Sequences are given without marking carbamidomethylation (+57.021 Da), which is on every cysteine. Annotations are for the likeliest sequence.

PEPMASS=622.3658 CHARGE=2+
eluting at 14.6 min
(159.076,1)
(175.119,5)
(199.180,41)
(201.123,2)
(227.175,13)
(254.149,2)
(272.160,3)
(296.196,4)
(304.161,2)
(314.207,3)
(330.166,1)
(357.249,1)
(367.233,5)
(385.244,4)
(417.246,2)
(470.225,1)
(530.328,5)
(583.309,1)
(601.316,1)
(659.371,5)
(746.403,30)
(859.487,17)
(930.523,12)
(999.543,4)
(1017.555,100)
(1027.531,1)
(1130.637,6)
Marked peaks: SA internal (159.076), y1 (175.119), a2 (199.180), IS internal (201.123), b2 (227.175), ISA-H2O internal (254.149), ISA internal (272.160), b3-H2O (296.196), y2 (304.161), b3 (314.207), ISE internal (330.166), a4 (357.249), b4-H2O (367.233), b4 (385.244), y3 (417.246), y4 (530.328), y5 (659.371), y6 (746.403), y7 (859.487), y8 (930.523), y9-H2O (999.543), y9 (1017.555), y10 (1130.637)
Interpretation: IISAISELLER
Estimated confidence: very strong
Competing matches: none close
Mods: none
Molecular formula: C55H98N14O18
Monoisotopic mass: 1242.7184 Da
Bond coverage: 10 of 10
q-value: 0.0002
Observed mass: 1242.717 Da
Order not shown by the fragments: none

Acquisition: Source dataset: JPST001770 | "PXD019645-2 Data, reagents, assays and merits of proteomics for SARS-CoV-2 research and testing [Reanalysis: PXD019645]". Digestion of the proteins employed trypsin. Data acquired on Orbitrap Fusion Lumos.